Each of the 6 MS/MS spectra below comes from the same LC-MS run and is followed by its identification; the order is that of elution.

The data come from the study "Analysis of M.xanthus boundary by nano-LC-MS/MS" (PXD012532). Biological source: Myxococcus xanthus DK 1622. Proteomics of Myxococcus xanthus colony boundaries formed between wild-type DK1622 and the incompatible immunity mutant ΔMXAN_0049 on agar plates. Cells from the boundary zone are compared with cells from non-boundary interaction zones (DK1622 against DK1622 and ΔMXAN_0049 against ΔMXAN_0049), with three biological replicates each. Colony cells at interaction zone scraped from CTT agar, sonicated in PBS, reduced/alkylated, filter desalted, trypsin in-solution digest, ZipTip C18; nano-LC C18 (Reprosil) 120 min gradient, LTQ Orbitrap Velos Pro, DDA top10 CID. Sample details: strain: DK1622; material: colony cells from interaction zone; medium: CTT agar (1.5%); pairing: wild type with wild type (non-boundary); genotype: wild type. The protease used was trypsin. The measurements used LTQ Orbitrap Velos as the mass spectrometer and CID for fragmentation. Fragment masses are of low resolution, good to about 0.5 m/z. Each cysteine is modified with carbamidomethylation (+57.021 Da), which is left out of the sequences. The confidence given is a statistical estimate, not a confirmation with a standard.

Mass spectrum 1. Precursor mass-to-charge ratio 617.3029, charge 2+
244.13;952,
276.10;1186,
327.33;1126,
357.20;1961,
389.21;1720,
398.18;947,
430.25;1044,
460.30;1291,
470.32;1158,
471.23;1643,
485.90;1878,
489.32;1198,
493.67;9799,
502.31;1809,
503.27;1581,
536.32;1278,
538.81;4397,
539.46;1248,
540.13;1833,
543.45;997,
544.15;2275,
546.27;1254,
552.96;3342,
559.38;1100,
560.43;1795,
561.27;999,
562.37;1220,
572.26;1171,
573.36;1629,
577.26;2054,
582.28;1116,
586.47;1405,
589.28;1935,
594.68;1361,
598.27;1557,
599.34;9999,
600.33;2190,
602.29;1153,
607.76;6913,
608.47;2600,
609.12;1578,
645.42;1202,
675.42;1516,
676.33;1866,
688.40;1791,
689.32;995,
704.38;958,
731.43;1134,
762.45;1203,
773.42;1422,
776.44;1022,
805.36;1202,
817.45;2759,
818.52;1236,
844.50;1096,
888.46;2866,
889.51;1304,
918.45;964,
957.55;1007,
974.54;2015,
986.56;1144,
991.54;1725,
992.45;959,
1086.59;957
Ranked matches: {"GASEAEDLALEK picked at isotope +1": "firm"}
Calculated monoisotopic mass: 1231.5932 Da; Explained intensity: 27%
Annotation:
276.10	y2
389.21	y3
460.30	y4
573.36	y5
688.40	y6
817.45	y7
888.46	y8
552.96	y10++
773.42	b8
844.50	b9
957.55	b10
1086.59	b11
398.18	b5-H2O
607.76	precursor-H2O++
689.32	y6 isotope
818.52	y7 isotope
889.51	y8 isotope

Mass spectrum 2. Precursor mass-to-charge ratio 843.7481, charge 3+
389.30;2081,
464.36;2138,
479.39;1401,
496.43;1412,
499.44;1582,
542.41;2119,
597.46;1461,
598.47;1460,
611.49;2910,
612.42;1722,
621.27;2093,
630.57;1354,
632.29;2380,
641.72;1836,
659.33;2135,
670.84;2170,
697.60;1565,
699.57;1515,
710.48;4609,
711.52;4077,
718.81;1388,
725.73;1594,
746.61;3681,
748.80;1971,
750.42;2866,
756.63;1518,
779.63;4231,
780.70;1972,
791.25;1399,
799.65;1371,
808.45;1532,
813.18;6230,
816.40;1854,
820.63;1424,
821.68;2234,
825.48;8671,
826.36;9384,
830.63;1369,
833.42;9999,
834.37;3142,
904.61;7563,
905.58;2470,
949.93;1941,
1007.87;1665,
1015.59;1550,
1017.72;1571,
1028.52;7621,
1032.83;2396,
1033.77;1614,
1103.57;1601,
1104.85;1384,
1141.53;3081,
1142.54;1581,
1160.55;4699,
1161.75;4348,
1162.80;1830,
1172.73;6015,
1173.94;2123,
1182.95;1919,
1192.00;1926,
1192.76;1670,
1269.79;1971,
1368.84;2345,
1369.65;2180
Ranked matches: {"VKPGNPLDTDTMVGAQASNDQLEK picked at isotope +1": "good"}
Calculated monoisotopic mass: 2527.2224 Da; Explained intensity: 38%
Annotation:
389.30	y3
632.29	y5
833.42	y7
904.61	y8
1032.83	y9
1103.57	y10
1160.55	y11
630.57	y12++
496.43	b5
821.68	b8
1269.79	b12
1368.84	b13
813.18	b16++
1192.00	b23++
499.44	y4-H2O
1015.59	y9-NH3
479.39	b5-NH3
1182.95	b23-H2O++
746.61	y6 or y14++
834.37	y7 isotope
905.58	y8 isotope
1033.77	y9 isotope
1369.65	b13 isotope

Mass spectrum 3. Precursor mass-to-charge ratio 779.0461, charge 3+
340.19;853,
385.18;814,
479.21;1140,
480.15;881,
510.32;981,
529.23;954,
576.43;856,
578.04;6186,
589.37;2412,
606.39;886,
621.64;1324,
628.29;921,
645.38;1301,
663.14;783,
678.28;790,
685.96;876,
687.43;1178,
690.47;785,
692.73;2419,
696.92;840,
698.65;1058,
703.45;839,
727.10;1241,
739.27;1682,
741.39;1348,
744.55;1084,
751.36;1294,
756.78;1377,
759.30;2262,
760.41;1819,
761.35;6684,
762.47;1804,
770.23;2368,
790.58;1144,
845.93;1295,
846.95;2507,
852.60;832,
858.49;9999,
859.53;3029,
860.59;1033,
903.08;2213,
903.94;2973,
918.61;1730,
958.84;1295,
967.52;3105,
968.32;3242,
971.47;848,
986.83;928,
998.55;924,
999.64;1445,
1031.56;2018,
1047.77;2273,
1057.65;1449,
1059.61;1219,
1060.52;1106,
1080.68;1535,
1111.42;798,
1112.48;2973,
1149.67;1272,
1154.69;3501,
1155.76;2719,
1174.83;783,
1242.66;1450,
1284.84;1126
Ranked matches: {"IGACENMPAGNAYKPGDILTSR": "firm"}
Calculated monoisotopic mass: 2334.1097 Da; Mass error: +2.9 ppm; Explained intensity: 38%; Peptide ends: one end was not made by the enzyme
Annotation:
589.37	y5
761.35	y7
858.49	y8
1149.67	y10
845.93	y16++
903.08	y17++
967.52	y18++
1047.77	y19++
1111.42	y21++
739.27	b14++
628.29	b6-NH3
759.30	b7-NH3
645.38	b6 or y18+++
687.43	y6-NH3 or y13-H2O++
986.83	b19++ or y9
762.47	y7 isotope
859.53	y8 isotope

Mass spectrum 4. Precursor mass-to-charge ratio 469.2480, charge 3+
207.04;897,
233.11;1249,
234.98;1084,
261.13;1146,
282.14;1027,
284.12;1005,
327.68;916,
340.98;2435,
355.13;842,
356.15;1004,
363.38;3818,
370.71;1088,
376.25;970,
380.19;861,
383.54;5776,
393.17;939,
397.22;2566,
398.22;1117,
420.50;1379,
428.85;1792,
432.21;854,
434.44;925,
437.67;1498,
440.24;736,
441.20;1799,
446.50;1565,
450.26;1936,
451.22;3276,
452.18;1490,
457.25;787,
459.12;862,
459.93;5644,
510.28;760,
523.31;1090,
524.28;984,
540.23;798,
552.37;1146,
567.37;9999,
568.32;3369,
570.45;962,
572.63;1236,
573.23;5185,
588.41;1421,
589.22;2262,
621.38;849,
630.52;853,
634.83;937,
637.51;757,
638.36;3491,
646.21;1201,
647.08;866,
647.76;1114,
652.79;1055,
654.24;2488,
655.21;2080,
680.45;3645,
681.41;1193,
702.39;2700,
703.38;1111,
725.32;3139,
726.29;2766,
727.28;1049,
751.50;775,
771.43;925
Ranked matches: {"HELCN(+0.98)ALGILHK": "good"}
Calculated monoisotopic mass: 1404.7184 Da; Mass error: +2.7 ppm; Explained intensity: 27%
Annotation:
284.12	y2
397.22	y3
510.28	y4
567.37	y5
680.45	y6
340.98	y6++
751.50	y7
376.25	y7++
570.45	y10++
634.83	y11++
380.19	b3
540.23	b4
630.52	b11++
568.32	y5 isotope
681.41	y6 isotope

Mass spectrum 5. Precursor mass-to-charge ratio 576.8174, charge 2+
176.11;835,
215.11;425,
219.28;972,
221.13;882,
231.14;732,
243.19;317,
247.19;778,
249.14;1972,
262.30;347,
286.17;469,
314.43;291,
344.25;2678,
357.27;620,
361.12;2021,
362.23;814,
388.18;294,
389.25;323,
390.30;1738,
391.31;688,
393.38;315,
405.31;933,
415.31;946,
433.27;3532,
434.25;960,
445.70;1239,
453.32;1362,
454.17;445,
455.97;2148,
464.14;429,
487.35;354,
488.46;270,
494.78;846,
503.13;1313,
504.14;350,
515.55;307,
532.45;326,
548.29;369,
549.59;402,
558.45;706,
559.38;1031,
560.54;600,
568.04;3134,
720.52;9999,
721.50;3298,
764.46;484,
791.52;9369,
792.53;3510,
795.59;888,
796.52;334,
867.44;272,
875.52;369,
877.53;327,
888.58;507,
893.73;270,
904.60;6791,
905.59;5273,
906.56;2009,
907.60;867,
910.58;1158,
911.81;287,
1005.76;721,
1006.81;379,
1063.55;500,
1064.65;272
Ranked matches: {"FTIAPAYELK": "firm"}
Calculated monoisotopic mass: 1151.6227 Da; Mass error: -2.1 ppm; Explained intensity: 61%; Peptide ends: one end was not made by the enzyme
Annotation:
389.25	y3
720.52	y6
361.12	y6++
791.52	y7
904.60	y8
1005.76	y9
249.14	b2
433.27	b4
764.46	b7
243.19	y2-NH3
231.14	b2-H2O
344.25	b3-H2O
415.31	b4-H2O
875.52	b8-H2O
221.13	a2
405.31	a4
568.04	precursor-H2O++
434.25	b4 isotope
721.50	y6 isotope
792.53	y7 isotope
1006.81	y9 isotope

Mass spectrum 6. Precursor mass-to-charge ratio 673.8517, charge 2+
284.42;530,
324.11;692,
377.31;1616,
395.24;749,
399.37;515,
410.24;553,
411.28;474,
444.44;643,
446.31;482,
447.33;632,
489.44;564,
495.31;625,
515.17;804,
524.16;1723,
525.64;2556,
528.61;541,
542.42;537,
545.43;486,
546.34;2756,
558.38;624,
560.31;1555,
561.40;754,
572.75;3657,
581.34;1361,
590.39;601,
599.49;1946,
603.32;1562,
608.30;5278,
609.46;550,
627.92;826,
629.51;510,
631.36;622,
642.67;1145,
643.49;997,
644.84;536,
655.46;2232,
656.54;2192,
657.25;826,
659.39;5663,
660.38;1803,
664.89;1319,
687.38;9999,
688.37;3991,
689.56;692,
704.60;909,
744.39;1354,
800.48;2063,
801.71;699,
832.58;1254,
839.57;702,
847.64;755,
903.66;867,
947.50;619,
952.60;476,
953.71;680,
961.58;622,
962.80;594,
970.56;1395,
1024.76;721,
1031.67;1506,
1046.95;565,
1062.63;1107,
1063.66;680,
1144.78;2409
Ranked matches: {"YVNPETGAAQLAL": "firm"}
Calculated monoisotopic mass: 1345.6878 Da; Mass error: +0.8 ppm; Explained intensity: 34%; Peptide ends: one end was not made by the enzyme
Annotation:
444.44	y4
970.56	y10
377.31	b3
603.32	b5
704.60	b6
832.58	b8
903.66	b9
1031.67	b10
1144.78	b11
952.60	y10-H2O
953.71	y10-NH3
687.38	b6-NH3
446.31	a4
744.39	b7-NH3 or y8
664.89	precursor-H2O++
688.37	b6-NH3 isotope